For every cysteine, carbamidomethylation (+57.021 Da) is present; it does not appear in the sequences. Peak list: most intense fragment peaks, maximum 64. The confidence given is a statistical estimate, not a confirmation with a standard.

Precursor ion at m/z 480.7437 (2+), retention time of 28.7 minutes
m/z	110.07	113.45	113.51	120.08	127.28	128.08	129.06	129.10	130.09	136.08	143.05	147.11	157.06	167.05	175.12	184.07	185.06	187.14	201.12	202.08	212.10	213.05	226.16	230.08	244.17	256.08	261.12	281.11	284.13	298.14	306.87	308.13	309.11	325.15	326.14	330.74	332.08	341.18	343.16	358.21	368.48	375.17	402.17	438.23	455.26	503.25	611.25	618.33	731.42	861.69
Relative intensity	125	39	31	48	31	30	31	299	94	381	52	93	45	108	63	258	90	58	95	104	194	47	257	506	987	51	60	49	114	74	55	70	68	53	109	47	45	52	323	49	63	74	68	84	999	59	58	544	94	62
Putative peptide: NDLYPNPK, confident
Calculated monoisotopic mass: 959.4712 Da
Precursor mass error: +1.7 ppm
Matched intensity: 72%
Protein match: Kinetochore protein Nuf2 (NUF2, Q9BZD4)
Order not shown by the fragments: N1-D2
Fragment annotation: 147.11 = y1, 244.17 = y2, 358.21 = y3, 455.26 = y4, 618.33 = y5, 731.42 = y6, 230.08 = b2, 343.16 = b3, 129.10 = y1-H2O, 130.09 = y1-NH3, 226.16 = y2-H2O, 341.18 = y3-NH3, 438.23 = y4-NH3, 213.05 = b2-NH3, 325.15 = b3-H2O, 326.14 = b3-NH3, 202.08 = a2, 212.10 = int PN, 261.12 = int YP, 136.08 = immonium Y

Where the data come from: Organism of origin: Homo sapiens. Proteolysis: trypsin. Dissociation method: HCD.